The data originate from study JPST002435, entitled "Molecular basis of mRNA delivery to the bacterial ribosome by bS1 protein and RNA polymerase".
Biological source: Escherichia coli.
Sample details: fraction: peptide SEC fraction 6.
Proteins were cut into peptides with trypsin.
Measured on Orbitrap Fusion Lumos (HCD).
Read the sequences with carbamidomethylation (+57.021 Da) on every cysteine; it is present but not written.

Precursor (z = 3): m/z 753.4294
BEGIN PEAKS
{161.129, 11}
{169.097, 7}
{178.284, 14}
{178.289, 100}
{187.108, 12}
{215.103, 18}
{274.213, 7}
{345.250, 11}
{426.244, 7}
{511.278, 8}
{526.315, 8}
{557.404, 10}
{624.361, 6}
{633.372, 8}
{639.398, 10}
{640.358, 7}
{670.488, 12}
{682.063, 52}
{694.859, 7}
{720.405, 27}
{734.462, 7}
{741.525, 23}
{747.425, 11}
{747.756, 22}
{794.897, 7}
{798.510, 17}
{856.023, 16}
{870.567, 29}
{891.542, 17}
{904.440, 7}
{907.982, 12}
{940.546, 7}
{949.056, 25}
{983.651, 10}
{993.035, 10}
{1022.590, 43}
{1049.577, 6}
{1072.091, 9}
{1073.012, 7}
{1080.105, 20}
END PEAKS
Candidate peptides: none found
Observed mass: 2257.266 Da